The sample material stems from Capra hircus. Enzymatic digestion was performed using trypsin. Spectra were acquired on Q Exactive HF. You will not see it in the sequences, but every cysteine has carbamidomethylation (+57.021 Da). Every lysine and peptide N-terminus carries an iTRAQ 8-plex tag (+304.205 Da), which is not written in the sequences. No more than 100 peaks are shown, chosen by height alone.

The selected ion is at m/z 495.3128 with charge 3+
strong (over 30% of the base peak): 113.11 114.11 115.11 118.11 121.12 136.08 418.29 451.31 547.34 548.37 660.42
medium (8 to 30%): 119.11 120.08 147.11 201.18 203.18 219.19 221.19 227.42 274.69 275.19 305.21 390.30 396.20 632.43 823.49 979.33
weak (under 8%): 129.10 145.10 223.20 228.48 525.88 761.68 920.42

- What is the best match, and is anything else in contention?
  LELYLPK 99%

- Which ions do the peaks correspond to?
  m/z 136.08: Imm-Y
m/z 547.34: b2
m/z 660.42: b3
m/z 113.11: reporter ion
m/z 114.11: reporter ion
m/z 451.31: y1
m/z 548.37: y2
m/z 115.11: reporter ion
m/z 121.12: reporter ion
m/z 418.29: b1
m/z 118.11: reporter ion
m/z 274.69: y2²⁺
m/z 119.11: reporter ion
m/z 823.49: b4
m/z 305.21: whole tag
m/z 632.43: a3
m/z 390.30: a1
m/z 275.19: y2²⁺ M+1

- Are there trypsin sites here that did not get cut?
  None present.

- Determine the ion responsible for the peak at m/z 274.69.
  For m/z 274.69, the assignment is y2²⁺: the last 2 residues (PK), charge 2+.

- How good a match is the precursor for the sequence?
  Taking 495.3163 as the calculated m/z, the error equals -7.1 ppm.

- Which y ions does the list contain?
  y1 and y2.